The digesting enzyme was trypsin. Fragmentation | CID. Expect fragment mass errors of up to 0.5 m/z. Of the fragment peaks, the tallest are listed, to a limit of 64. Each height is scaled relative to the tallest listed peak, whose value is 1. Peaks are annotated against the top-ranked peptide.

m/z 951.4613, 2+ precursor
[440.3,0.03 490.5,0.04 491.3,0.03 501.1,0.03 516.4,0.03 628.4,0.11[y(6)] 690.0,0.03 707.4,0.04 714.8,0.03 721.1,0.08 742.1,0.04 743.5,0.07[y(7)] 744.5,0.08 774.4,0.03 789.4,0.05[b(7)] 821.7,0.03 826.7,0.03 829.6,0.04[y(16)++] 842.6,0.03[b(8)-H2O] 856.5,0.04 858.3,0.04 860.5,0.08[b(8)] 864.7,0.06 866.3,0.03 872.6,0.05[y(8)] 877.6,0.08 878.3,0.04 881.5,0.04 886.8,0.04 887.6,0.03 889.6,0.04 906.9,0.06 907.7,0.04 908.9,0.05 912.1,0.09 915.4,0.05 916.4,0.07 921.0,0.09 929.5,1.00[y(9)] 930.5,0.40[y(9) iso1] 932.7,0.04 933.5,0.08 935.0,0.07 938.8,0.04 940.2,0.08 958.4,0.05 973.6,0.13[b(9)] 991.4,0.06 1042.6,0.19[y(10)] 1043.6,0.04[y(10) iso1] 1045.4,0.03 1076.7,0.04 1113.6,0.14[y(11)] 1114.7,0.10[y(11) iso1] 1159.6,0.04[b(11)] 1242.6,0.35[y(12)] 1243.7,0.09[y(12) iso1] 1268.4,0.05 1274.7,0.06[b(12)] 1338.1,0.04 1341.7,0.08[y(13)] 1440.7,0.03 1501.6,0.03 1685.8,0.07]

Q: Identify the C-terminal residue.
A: That is lysine (K).

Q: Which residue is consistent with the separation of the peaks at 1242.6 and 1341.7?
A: Peak-to-peak difference 99.1; matches valine (V), residue mass 99.1.

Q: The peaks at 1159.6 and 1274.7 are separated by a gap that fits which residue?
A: A gap of 115.1 fits aspartate (D), residue mass 115.0.

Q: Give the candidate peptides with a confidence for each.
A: MLDSNVEAIGEDPEAIAK [0.99]

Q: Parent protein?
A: Putative aldouronate transport system substrate-binding protein (SAMN02745229_03502, A0A1M6DBY3, Butyrivibrio fibrisolvens), residues 189 to 206.

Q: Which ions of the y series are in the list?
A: y6, y7, y8, y9, y10, y11, y12, y13 and y16.

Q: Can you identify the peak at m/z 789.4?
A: The peak at m/z 789.4 belongs to b(7), i.e. the first 7 residues (MLDSNVE), charge 1+.